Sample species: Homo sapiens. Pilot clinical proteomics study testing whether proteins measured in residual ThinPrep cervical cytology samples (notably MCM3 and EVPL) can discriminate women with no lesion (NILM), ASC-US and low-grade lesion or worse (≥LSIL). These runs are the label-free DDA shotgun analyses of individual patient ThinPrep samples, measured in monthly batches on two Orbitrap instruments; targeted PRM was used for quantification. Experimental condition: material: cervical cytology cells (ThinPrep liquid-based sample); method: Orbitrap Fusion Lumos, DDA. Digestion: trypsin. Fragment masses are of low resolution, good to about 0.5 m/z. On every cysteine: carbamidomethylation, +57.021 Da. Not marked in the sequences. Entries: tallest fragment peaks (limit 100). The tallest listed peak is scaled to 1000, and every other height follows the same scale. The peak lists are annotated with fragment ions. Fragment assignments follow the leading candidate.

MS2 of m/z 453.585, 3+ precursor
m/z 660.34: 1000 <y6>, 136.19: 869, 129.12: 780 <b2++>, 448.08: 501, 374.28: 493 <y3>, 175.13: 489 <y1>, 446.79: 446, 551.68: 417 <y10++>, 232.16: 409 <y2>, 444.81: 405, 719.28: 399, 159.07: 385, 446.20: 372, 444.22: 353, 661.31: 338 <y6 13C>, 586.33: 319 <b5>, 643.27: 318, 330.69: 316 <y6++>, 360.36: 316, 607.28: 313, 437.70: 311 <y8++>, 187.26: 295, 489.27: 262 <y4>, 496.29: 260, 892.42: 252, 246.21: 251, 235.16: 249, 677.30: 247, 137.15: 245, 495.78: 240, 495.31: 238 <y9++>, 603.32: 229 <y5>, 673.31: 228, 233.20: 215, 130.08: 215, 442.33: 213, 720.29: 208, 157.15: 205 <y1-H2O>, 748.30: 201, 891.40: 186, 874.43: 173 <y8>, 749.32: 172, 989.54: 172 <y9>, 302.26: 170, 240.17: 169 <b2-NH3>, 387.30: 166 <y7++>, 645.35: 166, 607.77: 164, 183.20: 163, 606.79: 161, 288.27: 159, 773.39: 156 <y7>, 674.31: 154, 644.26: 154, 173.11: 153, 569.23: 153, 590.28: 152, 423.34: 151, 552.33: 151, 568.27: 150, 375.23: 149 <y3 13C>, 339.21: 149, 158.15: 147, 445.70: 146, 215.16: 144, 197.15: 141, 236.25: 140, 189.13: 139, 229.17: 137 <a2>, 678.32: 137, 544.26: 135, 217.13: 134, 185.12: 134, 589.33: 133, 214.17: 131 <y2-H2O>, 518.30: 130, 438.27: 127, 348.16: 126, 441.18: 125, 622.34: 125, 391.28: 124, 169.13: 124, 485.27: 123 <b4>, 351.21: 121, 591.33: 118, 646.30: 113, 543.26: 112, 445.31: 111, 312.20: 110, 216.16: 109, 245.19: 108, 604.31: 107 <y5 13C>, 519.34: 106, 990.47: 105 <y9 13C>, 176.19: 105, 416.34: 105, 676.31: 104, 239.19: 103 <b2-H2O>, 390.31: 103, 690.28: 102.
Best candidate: KQLDTLGNDK[Methyl]GR
Est. probability: 0.55
Close rivals: KQLDTLGND[Methyl]KGR 0.30